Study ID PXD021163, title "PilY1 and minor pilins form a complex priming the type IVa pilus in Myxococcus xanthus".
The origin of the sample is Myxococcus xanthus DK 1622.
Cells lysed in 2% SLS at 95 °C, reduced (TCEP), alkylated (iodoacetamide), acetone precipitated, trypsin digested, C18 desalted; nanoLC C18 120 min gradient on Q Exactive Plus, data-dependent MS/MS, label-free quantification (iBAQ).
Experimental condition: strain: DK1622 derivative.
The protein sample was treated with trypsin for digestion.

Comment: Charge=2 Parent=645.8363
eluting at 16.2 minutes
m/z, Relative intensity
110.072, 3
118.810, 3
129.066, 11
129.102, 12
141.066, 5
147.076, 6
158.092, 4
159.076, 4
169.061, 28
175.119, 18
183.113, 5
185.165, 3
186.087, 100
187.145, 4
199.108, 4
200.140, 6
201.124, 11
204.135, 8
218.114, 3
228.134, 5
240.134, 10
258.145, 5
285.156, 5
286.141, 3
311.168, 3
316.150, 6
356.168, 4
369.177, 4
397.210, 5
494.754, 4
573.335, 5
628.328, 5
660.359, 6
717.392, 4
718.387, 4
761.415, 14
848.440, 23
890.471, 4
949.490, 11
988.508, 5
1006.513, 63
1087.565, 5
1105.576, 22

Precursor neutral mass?
Taking the proton mass 1.00728 off the m/z and then multiplying by 2 gives 1289.658 Da.

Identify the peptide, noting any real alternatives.
GQVGTSTSGEVLR (prob. 99%)

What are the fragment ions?
141.066,int. GT-H2O
158.092,a2
159.076,int. GT
169.061,b2-NH3
175.119,y1
186.087,b2
200.140,int. QV-CO
228.134,int. QV
240.134,int. VGT-H2O
258.145,int. VGT
285.156,b3
286.141,int. GEV
494.754,y10-H2O++
573.335,y5
660.359,y6
761.415,y7
848.440,y8
949.490,y9
988.508,y10-H2O
1006.513,y10
1087.565,y11-H2O
1105.576,y11

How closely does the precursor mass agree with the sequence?
m/z (calc) = 645.8360; error = +0.4 ppm.

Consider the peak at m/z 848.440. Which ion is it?
m/z 848.440: y8, the last 8 residues (STSGEVLR), charge 1+.

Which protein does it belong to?
Membrane protein (MXAN_2917, Q1D895), residues 192 to 204.